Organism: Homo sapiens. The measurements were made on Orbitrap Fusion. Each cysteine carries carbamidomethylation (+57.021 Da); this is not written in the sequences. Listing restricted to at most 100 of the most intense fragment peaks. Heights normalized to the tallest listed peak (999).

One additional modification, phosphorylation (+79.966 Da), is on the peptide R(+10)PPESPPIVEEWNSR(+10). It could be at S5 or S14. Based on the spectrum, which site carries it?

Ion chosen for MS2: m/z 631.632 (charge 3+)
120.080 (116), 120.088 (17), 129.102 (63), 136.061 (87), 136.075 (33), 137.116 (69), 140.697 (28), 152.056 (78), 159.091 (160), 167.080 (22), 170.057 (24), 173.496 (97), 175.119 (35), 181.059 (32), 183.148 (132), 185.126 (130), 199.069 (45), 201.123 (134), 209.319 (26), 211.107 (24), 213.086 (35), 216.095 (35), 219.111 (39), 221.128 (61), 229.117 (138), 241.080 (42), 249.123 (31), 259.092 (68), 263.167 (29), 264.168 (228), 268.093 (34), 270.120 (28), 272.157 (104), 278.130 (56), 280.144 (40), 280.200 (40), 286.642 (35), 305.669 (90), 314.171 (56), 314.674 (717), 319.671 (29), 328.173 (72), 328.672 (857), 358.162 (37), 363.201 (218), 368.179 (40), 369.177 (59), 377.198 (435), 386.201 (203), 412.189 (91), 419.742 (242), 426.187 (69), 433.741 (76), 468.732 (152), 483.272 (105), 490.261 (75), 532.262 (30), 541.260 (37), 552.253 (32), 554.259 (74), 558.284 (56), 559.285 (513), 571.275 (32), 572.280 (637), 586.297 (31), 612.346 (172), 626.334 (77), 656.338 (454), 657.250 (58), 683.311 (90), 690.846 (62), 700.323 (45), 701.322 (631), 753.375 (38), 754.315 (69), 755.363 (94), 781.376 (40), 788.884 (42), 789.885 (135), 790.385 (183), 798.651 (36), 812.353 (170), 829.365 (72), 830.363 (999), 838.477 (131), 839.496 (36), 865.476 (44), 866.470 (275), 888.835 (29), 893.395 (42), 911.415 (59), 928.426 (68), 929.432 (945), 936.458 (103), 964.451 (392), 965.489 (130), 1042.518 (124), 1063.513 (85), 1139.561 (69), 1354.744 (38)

ion(s): y4 at 572.280, y6 at 830.363 and y7 at 929.432 | fits: S5 | does not fit: S14. The modification sits at S5, so the peptide is R(+10)PPES(ph)PPIVEEWNSR(+10).

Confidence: 99%
Peak annotations: y1 +R(+10) (185.126) | y2 +S (272.157) | y3 +N (386.201) | y4 +W (572.280) | y4++ (286.642) | y5 +E (701.322) | y6 +E (830.363) | y7 +V (929.432) | y8 +I (1042.518) | y9 +P (1139.561) | b2 +R(+10)P (264.168) | b4 +PE (490.261) | b6 +S(ph)P (754.315) | b7++ +P (426.187) | b8 +I (964.451) | b9 +V (1063.513) | b9++ (532.262) | y3-NH3 (369.177) | y4-NH3++ (278.130) | y5-H2O (683.311) | y6-H2O (812.353) | y7-H2O (911.415) | b5-H3PO4 (559.285) | b5-H3PO4++ (280.144) | b6-H3PO4 (656.338) | b6-H3PO4++ (328.672) | b7-H3PO4++ (377.198) | b8-H3PO4 (866.470) | b8-H3PO4++ (433.741) | b9-H3PO4++ (483.272) | a8 (936.458) | int(VE-CO) (201.123) | int(VE-H2O) (211.107) | int(VE) (229.117) | int(EE-H2O) (241.080) | int(EE) (259.092) | int(VEE) (358.162) | immonium W (159.091)